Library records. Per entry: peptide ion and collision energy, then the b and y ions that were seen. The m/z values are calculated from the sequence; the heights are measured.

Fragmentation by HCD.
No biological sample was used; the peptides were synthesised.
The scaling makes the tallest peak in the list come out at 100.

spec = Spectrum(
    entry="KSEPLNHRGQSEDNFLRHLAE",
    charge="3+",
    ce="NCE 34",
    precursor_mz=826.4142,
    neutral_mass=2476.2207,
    mz=np.array([148.060,216.134,219.098,345.177,469.241,574.302,625.342,669.357,682.339,738.426,739.853,796.874,806.416,836.414,885.494,904.943,961.964,999.537,1018.506,1067.033,1114.564,1131.554,1175.070,1330.639,1515.719]),
    ab=np.array([8,10,6,20,12,2,6,2,3,8,6,3,2,8,5,15,14,29,10,100,9,16,39,3,2]),
    ion=["y1","b2","y2","b3","y4","b10++","y5","b6","b12++","y6","b13++","b14++","b7","y14++","y7","y15++","y16++","y8","y17++","y18++","y9","y19++","y20++","y11","y13"]
)

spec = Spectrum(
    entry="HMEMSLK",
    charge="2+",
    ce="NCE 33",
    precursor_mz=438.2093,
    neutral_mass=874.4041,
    mz=np.array([147.113,260.197,269.107,304.160,308.615,347.229,398.149,478.269,529.190,607.312,616.222,729.306,738.352]),
    ab=np.array([100,23,91,1,2,23,49,18,32,32,52,10,58]),
    ion=["y1","y2","b2","y5++","b5++","y3","b3","y4","b4","y5","b5","b6","y6"]
)

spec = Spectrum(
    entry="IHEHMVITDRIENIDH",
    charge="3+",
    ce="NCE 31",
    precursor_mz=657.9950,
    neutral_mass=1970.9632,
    mz=np.array([156.077,251.150,271.104,374.184,380.193,384.188,448.733,481.250,498.231,517.252,556.770,613.312,616.814,627.273,648.292,662.846,673.356,728.367,737.877,740.357,794.899,796.896,851.441,860.445,861.417,896.458,908.954,1011.485,1076.519,1112.533,1225.617,1324.686,1455.726]),
    ab=np.array([100,58,27,2,30,2,7,1,5,6,2,4,2,2,6,6,1,13,3,2,12,24,4,2,29,3,19,1,1,4,6,5,3]),
    ion=["y1","b2","y2","b6++","b3","y3","y7++","b8++","y4","b4","y9++","y10++","b10++","y5","b5","y11++","b11++","y12++","b12++","y6","b13++","y13++","b14++","b7","y14++","y7","b15++","y8","b9","y9","y10","y11","y12"]
)

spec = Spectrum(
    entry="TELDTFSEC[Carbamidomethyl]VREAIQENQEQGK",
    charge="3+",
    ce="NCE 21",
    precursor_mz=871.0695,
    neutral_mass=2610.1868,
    mz=np.array([147.113,204.134,231.098,332.193,344.182,459.209,461.235,480.723,537.265,560.256,703.337,707.325,715.355,734.325,764.889,769.843,794.357,826.385,832.380,844.905,890.415,909.426,952.942,954.936,960.438,1026.476,1073.522,1075.987,1077.000,1134.514,1191.056,1204.537]),
    ab=np.array([4,9,100,4,24,20,6,4,4,16,8,9,11,4,3,23,21,11,14,13,5,15,71,5,20,46,8,5,41,56,88,4]),
    ion=["y1","y2","b2","y3","b3","b4","y4","y8++","y9++","b5","y6","b6","y12++","b12++","y13++","b13++","b7","b14++","y7","y14++","b15++","y15++","y16++","b16++","y8","y17++","y9","b18++","y18++","y19++","y20++","b20++"]
)

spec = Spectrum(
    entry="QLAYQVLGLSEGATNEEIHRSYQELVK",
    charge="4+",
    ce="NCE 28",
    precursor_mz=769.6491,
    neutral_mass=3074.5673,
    mz=np.array([147.113,242.150,246.181,313.187,359.265,476.250,488.308,604.309,606.311,616.366,625.318,636.857,668.332,697.343,701.378,703.377,735.038,737.378,754.045,765.899,766.389,791.740,822.921,873.444,906.444,908.963,937.474,945.482,986.567,1001.995,1022.563,1027.513,1045.511,1102.053,1130.564,1159.622,1187.106,1236.640]),
    ab=np.array([13,20,5,11,7,10,4,20,3,3,6,5,6,17,9,31,3,4,7,10,6,8,17,58,3,24,100,9,3,43,3,3,95,8,51,4,17,5]),
    ion=["y1","b2","y2","b3","y3","b4","y4","b5","y15+++","y5","y16+++","y10++","y17+++","y18+++","y11++","b6","y19+++","b20+++","y20+++","y12++","b21+++","y21+++","y13++","y14++","b24+++","y15++","y16++","y25+++","b9","y17++","y8","b19++","y18++","y19++","y20++","y9","y21++","y22++"]
)

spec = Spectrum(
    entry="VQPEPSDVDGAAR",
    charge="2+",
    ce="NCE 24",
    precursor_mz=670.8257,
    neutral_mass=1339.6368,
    mz=np.array([175.119,228.134,246.156,325.187,374.215,444.215,454.230,489.242,508.736,557.262,588.310,621.291,703.337,790.369,887.422,1016.464,1095.495,1113.517]),
    ab=np.array([1,39,1,1,3,15,2,1,1,100,2,2,1,1,31,2,1,64]),
    ion=["y1","b2","y2","b3","y4","y9++","b4","y5","y10++","y11++","y6","y12++","y7","y8","y9","y10","b11","y11"]
)

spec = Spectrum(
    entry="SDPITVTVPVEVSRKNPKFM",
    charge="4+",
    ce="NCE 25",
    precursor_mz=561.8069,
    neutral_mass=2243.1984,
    mz=np.array([150.058,203.066,300.119,413.203,477.931,504.276,510.954,522.274,553.811,618.332,667.866,681.387,714.367,716.392,765.927,816.451,865.985,916.509]),
    ab=np.array([4,19,4,2,100,3,3,5,6,19,10,62,7,98,4,14,3,15]),
    ion=["y1","b2","b3","b4","y12+++","y8++","y13+++","y4","y9++","y10++","y11++","y18+++","b7","y12++","y13++","y14++","y15++","y16++"]
)

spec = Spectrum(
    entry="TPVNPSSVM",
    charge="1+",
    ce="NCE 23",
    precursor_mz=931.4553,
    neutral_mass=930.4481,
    mz=np.array([298.176,412.219,509.272,520.244,596.304,634.286,683.336,733.355,782.404,830.408]),
    ab=np.array([2,48,5,67,25,33,29,3,100,5]),
    ion=["b3","b4","b5","y5","b6","y6","b7","y7","b8","y8"]
)

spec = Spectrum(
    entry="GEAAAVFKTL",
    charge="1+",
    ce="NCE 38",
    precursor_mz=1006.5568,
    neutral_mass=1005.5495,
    mz=np.array([132.102,187.071,233.150,258.108,329.146,361.245,400.183,499.251,508.313,875.462]),
    ab=np.array([2,38,6,100,62,16,44,7,3,4]),
    ion=["y1","b2","y2","b3","b4","y3","b5","b6","y4","b9"]
)

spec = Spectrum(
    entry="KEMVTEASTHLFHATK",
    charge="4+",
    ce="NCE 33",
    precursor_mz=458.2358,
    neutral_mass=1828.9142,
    mz=np.array([147.113,248.160,258.145,295.154,319.198,389.185,427.238,456.257,477.761,481.253,488.254,521.277,556.796,589.301,603.325,621.317,716.409]),
    ab=np.array([100,20,65,10,22,38,38,19,17,18,51,29,38,22,25,46,23]),
    ion=["y1","y2","b2","b5++","y3","b3","y7++","y4","y8++","y13+++","b4","y9++","y10++","b5","y5","y11++","y6"]
)

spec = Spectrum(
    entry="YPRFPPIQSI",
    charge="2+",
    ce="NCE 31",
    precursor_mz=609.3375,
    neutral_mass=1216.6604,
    mz=np.array([132.102,219.134,261.123,331.176,347.193,379.703,417.224,436.245,500.274,527.806,543.790,557.329,564.293,654.382,661.346,758.398,871.482,957.552,999.541,1054.604,1086.573]),
    ab=np.array([20,46,4,58,9,33,11,11,15,2,6,4,28,11,10,2,100,4,49,5,4]),
    ion=["y1","y2","b2","b5++","y3","b6++","b3","b7++","b8++","y9++","b9++","y5","b4","y6","b5","b6","b7","y8","b8","y9","b9"]
)

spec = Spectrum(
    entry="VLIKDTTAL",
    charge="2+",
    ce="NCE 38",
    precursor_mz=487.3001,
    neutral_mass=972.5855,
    mz=np.array([132.102,203.139,213.160,304.187,326.244,454.339,569.366,648.356,670.413,761.440,771.461,842.498,874.524]),
    ab=np.array([100,34,66,1,5,3,11,22,10,25,8,3,3]),
    ion=["y1","y2","b2","y3","b3","b4","b5","y6","b6","y7","b7","b8","y8"]
)

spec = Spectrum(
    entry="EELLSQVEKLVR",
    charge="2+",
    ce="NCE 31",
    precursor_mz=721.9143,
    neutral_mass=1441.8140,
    mz=np.array([175.119,259.092,274.187,372.177,387.271,436.272,479.788,485.261,515.366,536.330,572.293,592.872,644.409,657.393,743.477,799.420,871.536,958.568,1071.652,1169.641,1184.736,1268.710]),
    ab=np.array([15,53,8,44,10,3,19,7,13,21,3,37,19,8,28,4,25,100,34,3,12,2]),
    ion=["y1","b2","y2","b3","y3","y7++","y8++","b4","y4","y9++","b5","y10++","y5","y11++","y6","b7","y7","y8","y9","b10","y10","b11"]
)